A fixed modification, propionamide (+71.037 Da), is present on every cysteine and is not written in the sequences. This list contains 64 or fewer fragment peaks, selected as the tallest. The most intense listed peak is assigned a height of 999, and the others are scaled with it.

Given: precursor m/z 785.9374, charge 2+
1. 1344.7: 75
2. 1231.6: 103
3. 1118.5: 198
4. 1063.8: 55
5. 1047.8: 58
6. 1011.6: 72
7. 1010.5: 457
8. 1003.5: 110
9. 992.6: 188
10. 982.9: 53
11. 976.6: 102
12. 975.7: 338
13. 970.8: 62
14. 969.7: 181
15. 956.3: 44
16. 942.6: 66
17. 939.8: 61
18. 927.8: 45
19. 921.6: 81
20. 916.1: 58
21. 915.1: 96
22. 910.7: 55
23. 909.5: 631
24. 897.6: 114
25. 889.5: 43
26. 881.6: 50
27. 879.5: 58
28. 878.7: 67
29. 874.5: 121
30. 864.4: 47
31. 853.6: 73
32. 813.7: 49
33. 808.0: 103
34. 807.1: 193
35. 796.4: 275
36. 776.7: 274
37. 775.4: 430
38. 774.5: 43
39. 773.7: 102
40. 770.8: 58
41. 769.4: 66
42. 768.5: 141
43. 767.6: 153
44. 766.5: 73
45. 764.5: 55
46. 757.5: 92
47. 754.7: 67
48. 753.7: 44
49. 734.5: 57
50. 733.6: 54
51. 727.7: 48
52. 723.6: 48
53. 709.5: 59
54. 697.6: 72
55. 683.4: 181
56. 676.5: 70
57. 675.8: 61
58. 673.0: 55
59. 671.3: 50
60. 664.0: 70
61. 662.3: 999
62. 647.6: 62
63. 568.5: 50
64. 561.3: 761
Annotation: 561.3 (y5) | 662.3 (y6 +T) | 775.4 (y7 +L) | 874.5 (y8 +V) | 1003.5 (y9 +E) | 1118.5 (y10 +D) | 1231.6 (y11 +I) | 1344.7 (y12 +L) | 673.0 (y12 2+) | 568.5 (b5) | 796.4 (b7 +EV) | 909.5 (b8 +L) | 1010.5 (b9 +T) | 992.6 (b9-H2O) | 881.6 (a8) | 910.7 (b8 isotope) | 1011.6 (b9 isotope)
Hits: {"LILIDEVLTPDSSR": "very strong, 99%"}
Precursor mass error: -0.7 ppm; Explained intensity: 53%; Backbone bonds with an ion: 8 of 13; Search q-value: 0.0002; Measured neutral mass: 1569.860 Da

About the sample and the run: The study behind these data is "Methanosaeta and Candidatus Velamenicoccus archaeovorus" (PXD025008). The sample: run type: fraction series; organism: Methanosaeta and Candidatus Velamenicoccus archaeovorus (enrichment culture); material: cells; medium: methanogenic medium with limonene as carbon source; extract: 10 000 S pellet (10kS cells); fraction: gel slice 02. The digesting enzyme was trypsin. Note that the data were acquired on LTQ Orbitrap Velos with CID fragmentation. The fragment scans are low resolution (about ±0.5 m/z).